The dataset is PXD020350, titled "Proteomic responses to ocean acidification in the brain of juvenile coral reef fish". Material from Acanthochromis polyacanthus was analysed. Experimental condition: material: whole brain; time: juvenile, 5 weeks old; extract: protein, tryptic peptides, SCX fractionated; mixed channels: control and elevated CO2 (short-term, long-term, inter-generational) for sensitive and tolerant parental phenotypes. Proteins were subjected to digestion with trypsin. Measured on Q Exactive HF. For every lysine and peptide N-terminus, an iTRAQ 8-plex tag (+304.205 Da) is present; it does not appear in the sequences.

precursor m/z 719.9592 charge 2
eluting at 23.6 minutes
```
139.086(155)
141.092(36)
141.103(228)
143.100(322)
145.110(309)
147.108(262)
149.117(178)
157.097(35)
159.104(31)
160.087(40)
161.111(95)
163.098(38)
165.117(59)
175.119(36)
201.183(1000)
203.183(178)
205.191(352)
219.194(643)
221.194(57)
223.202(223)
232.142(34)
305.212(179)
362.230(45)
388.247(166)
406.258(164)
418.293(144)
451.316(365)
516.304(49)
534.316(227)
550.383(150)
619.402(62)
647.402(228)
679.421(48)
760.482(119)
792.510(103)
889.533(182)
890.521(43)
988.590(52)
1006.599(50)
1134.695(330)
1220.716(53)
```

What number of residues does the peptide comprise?
It has 7 residues.

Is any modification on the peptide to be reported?
No reportable modification.

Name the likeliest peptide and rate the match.
TQLLEVK
Match confidence: 0.98

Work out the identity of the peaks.
- 451.32: y1
- 550.38: y2
- 679.42: y3
- 792.51: y4
- 406.26: b1
- 534.32: b2
- 647.40: b3
- 760.48: b4
- 889.53: b5
- 988.59: b6
- 388.25: y4-17^2+
- 516.30: b2-18
- 619.40: a3
- 305.21: tag ion

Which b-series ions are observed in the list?
b1, b2, b3, b4, b5 and b6.

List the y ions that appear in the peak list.
y1, y2, y3 and y4.

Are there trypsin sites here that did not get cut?
Count: 0.

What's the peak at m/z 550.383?
That's y2 at m/z 550.383, in other words the last 2 residues (VK), charge 1+.